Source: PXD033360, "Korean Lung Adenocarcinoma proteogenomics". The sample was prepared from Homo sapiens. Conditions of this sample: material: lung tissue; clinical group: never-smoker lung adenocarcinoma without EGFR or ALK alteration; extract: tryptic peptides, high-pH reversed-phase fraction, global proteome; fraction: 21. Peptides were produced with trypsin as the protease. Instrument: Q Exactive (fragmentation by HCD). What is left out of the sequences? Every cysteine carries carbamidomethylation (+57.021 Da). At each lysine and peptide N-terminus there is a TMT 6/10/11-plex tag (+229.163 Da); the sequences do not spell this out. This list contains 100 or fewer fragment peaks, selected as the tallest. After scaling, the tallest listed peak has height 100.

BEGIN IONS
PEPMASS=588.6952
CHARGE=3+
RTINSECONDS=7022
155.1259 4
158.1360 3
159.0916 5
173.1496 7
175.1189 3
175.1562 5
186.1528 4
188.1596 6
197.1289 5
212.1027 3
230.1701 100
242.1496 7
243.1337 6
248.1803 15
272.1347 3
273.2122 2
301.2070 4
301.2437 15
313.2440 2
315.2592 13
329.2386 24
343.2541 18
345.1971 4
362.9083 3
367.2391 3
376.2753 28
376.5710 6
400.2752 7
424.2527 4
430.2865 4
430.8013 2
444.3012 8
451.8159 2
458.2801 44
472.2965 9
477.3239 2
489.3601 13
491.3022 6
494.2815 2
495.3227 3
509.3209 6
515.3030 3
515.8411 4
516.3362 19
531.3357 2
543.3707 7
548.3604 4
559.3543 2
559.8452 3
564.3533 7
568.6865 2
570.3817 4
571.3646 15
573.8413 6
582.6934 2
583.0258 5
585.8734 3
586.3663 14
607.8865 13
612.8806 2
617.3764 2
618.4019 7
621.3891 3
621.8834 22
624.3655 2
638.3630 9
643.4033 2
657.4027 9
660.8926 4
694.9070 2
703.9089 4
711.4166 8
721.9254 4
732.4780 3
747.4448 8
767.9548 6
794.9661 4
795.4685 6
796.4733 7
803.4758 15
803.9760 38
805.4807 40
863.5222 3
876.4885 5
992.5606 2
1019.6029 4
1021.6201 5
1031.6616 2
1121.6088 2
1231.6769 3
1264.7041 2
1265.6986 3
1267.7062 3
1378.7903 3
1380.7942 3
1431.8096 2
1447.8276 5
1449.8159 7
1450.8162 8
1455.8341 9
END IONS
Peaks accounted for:
230.1701 → cleaved tag
315.2592 → a1
343.2541 → b1
376.2753 → y1
444.3012 → b2
489.3601 → y2
509.3209 → b5^2
531.3357 → b3
573.8413 → b6^2
582.6934 → precursor-18^3
583.0258 → precursor-17^3
617.3764 → y6^2
618.4019 → y3
638.3630 → b7^2
660.8926 → y7^2
694.9070 → b8^2
711.4166 → y8^2
747.4448 → y4
876.4885 → y5
Best match: LTSKEEELK
Match probability: 99%
Modified residues: only the fixed ones
Elemental formula: C70[13C]12H141N14[15N]3O24
Calculated monoisotopic mass: 1763.0649 Da
Precursor error: -0.6 ppm
Intensity explained: 31%
Bond coverage: 8 of 8
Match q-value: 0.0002
Source protein: Kinectin (KTN1, Q86UP2)
Position in protein: 630-638
Species: Homo sapiens
Observed mass: 1763.064 Da